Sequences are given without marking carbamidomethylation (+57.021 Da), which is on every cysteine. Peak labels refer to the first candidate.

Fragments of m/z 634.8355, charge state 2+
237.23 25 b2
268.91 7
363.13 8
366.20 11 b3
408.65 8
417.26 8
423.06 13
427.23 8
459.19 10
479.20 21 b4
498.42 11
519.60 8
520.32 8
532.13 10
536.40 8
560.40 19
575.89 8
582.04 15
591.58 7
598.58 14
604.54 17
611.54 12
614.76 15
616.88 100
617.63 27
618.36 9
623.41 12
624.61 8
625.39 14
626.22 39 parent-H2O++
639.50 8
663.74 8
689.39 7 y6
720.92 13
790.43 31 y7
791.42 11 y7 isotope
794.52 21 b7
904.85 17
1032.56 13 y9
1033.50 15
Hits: {"VHELTVDAQTR": "99%"}
Modifications: none | Elemental formula: C53H89N17O19 | Bonds covered: 5 of 10 | Precursor neutral mass: 1267.656 Da | Residues whose order the peaks leave open: V1-H2, V6-D7, A8-R11

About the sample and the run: Source species: Cutibacterium granulosum DSM 20700. The protease used was trypsin. Tandem mass spectra were obtained on Orbitrap Fusion Lumos by means of CID fragmentation. Expect fragment mass errors of up to 0.5 m/z.